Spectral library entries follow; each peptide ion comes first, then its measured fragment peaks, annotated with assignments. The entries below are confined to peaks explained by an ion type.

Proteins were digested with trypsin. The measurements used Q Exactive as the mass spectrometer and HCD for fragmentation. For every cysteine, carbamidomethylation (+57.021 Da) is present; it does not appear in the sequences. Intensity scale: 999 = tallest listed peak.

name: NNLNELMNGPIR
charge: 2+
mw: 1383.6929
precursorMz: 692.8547
Ion m/z | Relative intensity | annotation
:--- | :--- | :---
175.119 | 171 | y1
200.140 | 739 | NL-28 internal
201.100 | 94 | a2
212.067 | 247 | b2-17
228.135 | 428 | NL internal
229.094 | 853 | b2
325.151 | 180 | b3-17
342.178 | 312 | b3
385.257 | 73 | y3
442.278 | 236 | y4
556.322 | 314 | y5
568.235 | 88 | b5-17
687.362 | 594 | y6
800.446 | 493 | y7
929.488 | 383 | y8
1026.507 | 119 | y9-17
1043.532 | 999 | y9
Probability: 99%

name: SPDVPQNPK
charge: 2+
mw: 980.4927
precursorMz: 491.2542
Ion m/z | Relative intensity | annotation
:--- | :--- | :---
129.103 | 562 | y1-18
130.087 | 447 | y1-17
147.113 | 390 | y1
157.097 | 586 | a2
167.082 | 180 | b2-18
185.092 | 517 | b2
300.120 | 586 | b3
340.162 | 260 | PQN internal
583.321 | 999 | y5
624.300 | 339 | b6
682.386 | 179 | y6
797.416 | 309 | y7
Probability: 99%